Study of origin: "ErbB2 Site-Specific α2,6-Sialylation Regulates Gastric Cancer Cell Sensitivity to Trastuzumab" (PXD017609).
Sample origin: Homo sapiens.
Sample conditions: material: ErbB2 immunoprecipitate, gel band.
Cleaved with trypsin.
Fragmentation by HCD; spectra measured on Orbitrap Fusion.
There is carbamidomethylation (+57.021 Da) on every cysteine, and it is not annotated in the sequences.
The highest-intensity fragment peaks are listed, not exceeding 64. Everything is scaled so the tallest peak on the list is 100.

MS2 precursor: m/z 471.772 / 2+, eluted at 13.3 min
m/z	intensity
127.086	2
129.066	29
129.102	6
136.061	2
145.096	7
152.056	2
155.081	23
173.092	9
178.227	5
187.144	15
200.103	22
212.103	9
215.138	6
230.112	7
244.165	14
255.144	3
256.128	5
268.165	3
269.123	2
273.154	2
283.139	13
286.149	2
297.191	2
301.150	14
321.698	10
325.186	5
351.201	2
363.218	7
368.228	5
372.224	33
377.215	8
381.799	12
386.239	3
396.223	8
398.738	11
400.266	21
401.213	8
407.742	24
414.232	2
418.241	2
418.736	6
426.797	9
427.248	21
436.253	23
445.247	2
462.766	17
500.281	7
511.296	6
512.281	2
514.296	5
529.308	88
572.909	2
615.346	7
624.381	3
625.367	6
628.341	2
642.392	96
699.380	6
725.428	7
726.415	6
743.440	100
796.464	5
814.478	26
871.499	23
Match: AGATLERPK
Posterior probability: 0.99
Modifications: none
Monoisotopic mass: 941.5294 Da
Backbone bonds with an ion: 7 of 8
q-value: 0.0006
Protein's organism: Homo sapiens
Order taken from the database: P8-K9
Fragment matches:
y2 +PK	244.165
y3 +R	400.266
y4 +E	529.308
y5 +L	642.392
y5 2+	321.698
y6 +T	743.440
y6 2+	372.224
y7 +A	814.478
y7 2+	407.742
y8 +G	871.499
y8 2+	436.253
b2 +AG	129.066
b3 +A	200.103
b4 +T	301.150
b5 +L	414.232
b7 +ER	699.380
y1-H2O	129.102
y4-H2O	511.296
y4-NH3	512.281
y5-H2O	624.381
y5-NH3	625.367
y6-H2O	725.428
y6-NH3	726.415
y6-H2O 2+	363.218
y7-H2O	796.464
y7-H2O 2+	398.738
y8-H2O 2+	427.248
b4-H2O	283.139
b5-H2O	396.223
a4	273.154
a5	386.239
precursor-H2O 2+	462.766
internal-AT-CO	145.096
internal-AT-H2O	155.081
internal-AT	173.092
internal-TL-CO	187.144
internal-GAT-H2O	212.103
internal-TL	215.138
internal-GAT	230.112
internal-ER	286.149
internal-TLER	500.281